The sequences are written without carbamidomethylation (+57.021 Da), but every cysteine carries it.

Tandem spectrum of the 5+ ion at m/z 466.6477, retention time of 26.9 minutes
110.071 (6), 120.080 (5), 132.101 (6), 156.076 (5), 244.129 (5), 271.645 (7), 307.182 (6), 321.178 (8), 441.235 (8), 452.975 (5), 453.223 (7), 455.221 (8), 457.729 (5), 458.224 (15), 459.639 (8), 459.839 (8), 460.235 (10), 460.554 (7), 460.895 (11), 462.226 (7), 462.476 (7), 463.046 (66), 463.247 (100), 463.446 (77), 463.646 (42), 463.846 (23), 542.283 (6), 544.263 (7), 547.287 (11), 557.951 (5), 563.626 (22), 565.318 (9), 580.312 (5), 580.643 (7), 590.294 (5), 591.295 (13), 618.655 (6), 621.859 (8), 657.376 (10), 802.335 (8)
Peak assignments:
mz,ion
156.076,y1+ +H
591.295,y5+
565.318,y10++
621.859,y11++ +L
657.376,y12++ +A
563.626,y15+++ +CSQ
441.235,b3+ +RFH
542.283,b4+ +T
271.645,b4++
321.178,b5++ +V
544.263,b9++
547.287,b14+++
580.312,b15+++ +V
463.046,parent-H2O^5
463.247,parent-NH3^5
110.071,imm H
120.080,imm F
463.446,parent-NH3^5 M+1
463.646,parent-NH3^5 M+2
463.846,parent-NH3^5 M+3
580.643,b15+++ M+1
Ranked matches:
  RFHTVCSQALSRPVVNAHLH (fairly high)
Theoretical neutral mass: 2328.2022 Da; Precursor mass error: -0.0 ppm; Explained intensity: 76%; Order taken from the database: R1-H3, C6-Q8, S11-V14, N16-L19

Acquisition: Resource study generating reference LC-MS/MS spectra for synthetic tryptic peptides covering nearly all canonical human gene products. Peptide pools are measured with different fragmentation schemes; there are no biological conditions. These are HCD spectra. Sample: chemically synthesised peptides.